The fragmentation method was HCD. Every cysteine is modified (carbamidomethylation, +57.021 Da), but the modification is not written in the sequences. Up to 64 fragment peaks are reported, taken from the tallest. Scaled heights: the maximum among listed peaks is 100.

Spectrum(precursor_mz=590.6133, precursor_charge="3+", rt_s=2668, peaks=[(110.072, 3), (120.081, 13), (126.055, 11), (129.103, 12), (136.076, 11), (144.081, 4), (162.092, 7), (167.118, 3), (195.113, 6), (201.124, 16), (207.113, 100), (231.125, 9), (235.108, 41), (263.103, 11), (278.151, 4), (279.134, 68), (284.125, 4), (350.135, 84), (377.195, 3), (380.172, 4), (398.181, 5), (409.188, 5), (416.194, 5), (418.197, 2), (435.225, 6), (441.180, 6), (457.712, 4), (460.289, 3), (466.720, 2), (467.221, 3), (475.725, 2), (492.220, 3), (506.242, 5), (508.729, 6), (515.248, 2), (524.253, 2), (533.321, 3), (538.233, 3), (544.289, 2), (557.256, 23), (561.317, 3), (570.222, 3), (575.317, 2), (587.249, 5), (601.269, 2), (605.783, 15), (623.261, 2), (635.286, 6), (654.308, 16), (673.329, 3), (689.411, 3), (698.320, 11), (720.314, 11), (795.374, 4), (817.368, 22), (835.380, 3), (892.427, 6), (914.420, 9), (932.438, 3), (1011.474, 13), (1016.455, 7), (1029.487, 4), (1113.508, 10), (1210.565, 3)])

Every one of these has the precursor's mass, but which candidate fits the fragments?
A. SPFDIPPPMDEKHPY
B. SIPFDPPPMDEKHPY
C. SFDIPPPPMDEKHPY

C, peptide SFDIPPPPMDEKHPY. The matched b and y ions number 10 for A, 11 for B and 13 for C.

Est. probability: 0.99
Interpreted peaks:
y2: 279.134
y3: 416.194
y4: 544.289
y5: 673.329
y8: 1016.455
y8²⁺: 508.729
y9: 1113.508
y9²⁺: 557.256
y10: 1210.565
y10²⁺: 605.783
y11²⁺: 654.308
b2: 235.108
b3: 350.135
y3-H2O: 398.181
a2: 207.113
int. PP-CO: 167.118
int. PP: 195.113
int. FD: 263.103
int. PPMD: 441.180
int. PPPMD: 538.233
int. PPMDE: 570.222
int. PMDEK: 601.269
int. PPPPMD: 635.286
int. PPMDEK: 698.320
immonium H: 110.072
immonium F: 120.081
immonium Y: 136.076